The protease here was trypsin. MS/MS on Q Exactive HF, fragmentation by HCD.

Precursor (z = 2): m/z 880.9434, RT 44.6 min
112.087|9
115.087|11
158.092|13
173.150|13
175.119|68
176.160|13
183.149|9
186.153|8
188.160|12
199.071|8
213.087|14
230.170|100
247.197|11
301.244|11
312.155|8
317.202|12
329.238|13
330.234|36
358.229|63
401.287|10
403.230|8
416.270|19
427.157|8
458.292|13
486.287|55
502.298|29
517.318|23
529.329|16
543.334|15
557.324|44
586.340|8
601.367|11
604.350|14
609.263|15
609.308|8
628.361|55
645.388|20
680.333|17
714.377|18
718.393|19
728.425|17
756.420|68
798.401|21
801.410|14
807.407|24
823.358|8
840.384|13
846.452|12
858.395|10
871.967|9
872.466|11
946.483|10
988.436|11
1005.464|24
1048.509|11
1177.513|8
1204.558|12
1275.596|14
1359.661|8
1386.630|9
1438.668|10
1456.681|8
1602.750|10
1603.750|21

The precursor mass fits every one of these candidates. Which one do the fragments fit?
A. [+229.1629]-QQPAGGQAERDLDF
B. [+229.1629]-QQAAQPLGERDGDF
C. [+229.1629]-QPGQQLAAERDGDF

Best fit: B
b and y ions matched in the spectrum: 4 for A, 10 for B and 3 for C.

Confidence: 99%
Ion assignments: imm(R-NH3) 112.09, intact tag 230.17, a1 330.23, b1 358.23, a2 458.29, b2 486.29, a3 529.33, b3 557.32, y5 609.26, b4 628.36, a5 728.43, b5 756.42, b13++ 798.40, y9-NH3 988.44, y9 1005.46, y11 1204.56, y12 1275.60, y13-NH3 1386.63